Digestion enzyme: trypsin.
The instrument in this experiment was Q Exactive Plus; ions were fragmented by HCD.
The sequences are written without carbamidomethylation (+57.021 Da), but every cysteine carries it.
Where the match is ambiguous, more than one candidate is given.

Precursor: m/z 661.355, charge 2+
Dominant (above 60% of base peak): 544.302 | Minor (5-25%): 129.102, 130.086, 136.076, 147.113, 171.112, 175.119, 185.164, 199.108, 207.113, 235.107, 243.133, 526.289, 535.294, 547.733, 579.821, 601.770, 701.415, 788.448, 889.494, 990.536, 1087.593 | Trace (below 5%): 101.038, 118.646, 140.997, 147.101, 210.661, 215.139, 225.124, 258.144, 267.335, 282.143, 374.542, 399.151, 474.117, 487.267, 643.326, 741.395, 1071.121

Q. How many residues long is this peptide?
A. Residues: 12.

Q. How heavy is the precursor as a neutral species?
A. Take the m/z, subtract 1.00728, multiply what remains by 2, and you get 1320.695 Da.

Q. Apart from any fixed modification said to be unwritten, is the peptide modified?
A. None.

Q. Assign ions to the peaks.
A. 147.113 y1+; 701.415 y6+; 788.448 y7+; 889.494 y8+; 990.536 y9+; 1087.593 y10+; 544.302 y10++; 579.821 y11++; 235.107 b2+; 129.102 y1-H2O+; 130.086 y1-NH3+; 258.144 y2-H2O+; 535.294 y10-H2O++; 207.113 a2+; 171.112 internal PT-CO; 199.108 internal PT; 215.139 internal IE-CO; 225.124 internal IE-H2O; 243.133 internal IE; 136.076 Y immonium

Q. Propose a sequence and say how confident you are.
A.
* YAPTTSPSKIEK | 0.99

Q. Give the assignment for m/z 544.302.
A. Ion: y10++. m/z: 544.302. Corresponds to the last 10 residues (PTTSPSKIEK), charge 2+.

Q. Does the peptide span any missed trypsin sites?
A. 1, on the C-terminal side of K9.

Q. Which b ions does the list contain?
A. b2.